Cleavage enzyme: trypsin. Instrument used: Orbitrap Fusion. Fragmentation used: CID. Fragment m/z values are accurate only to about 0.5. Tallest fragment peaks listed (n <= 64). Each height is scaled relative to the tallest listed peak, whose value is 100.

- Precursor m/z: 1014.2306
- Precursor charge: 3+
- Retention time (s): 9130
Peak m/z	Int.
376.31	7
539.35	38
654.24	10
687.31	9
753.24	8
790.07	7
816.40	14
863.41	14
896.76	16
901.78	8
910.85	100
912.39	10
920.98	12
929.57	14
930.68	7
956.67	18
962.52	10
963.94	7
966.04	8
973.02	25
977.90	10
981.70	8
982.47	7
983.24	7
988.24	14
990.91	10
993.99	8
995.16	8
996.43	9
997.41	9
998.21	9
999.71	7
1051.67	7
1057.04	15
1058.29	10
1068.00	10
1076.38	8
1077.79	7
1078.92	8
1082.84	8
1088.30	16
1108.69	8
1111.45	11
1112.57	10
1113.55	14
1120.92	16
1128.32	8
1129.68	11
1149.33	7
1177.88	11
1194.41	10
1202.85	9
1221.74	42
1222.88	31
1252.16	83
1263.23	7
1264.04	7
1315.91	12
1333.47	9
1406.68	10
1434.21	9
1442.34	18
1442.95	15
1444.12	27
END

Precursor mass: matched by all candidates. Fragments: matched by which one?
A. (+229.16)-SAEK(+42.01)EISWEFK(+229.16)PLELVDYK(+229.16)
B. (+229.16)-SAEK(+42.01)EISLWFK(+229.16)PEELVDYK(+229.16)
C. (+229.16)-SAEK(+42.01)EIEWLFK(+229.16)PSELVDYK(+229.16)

Pick B, (+229.16)-SAEK(+42.01)EISLWFK(+229.16)PEELVDYK(+229.16).

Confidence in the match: 99%
Interpreted peaks: 376.31 -> y(1)+ | 539.35 -> y(2)+ | 1221.74 -> y(8)+ | 790.07 -> y(9)++ | 863.41 -> y(10)++ | 956.67 -> y(11)++ | 1057.04 -> y(13)++ | 1113.55 -> y(14)++ | 1177.88 -> y(15)++ | 687.31 -> b(4)+ | 816.40 -> b(5)+ | 929.57 -> b(6)+ | 1129.68 -> b(8)+ | 910.85 -> b(11)++ | 1088.30 -> b(14)++ | 1194.41 -> b(16)++ | 1252.16 -> b(17)++ | 1333.47 -> b(18)++ | 999.71 -> b(7)-NH3+ | 901.78 -> b(11)-H2O++ | 930.68 -> b(6)+ isotope | 1222.88 -> y(8)+ isotope